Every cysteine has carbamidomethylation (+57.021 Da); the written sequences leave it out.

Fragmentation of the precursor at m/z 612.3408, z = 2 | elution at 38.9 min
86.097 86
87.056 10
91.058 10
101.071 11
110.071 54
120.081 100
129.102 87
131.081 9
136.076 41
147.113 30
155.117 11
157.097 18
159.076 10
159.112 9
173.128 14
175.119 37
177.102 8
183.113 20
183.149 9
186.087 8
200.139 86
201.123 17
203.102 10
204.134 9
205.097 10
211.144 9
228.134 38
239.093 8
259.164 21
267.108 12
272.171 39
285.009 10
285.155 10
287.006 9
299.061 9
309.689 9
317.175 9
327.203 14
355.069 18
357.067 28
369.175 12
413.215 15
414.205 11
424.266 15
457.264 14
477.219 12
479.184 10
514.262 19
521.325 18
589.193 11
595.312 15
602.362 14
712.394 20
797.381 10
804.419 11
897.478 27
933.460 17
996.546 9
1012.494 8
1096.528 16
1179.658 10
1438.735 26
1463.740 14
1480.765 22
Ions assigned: {"y1": 147.113, "y3": 413.215, "y4": 514.262, "y6": 712.394, "y8": 897.478, "y9": 996.546, "b2": 228.134, "b3": 327.203, "y1-H2O": 129.102, "a1": 87.056, "a2": 200.139, "int. VGQ": 285.155, "immonium L/I": 86.097, "immonium Q": 101.071, "immonium H": 110.071}
Top candidate: NLVGQVVTHEK
ID confidence: 0.99
Runners-up: none close
Mods: none
Cleavages seen: 6 of 10
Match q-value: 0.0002
Protein: Nicotinamide phosphoribosyltransferase (G4VE80)
Location: 61-71
Species: Schistosoma mansoni

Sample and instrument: Species: Schistosoma mansoni. The sample: material: male head; time: adult, 45 days after mouse infection; sex: male. Digestion enzyme: trypsin.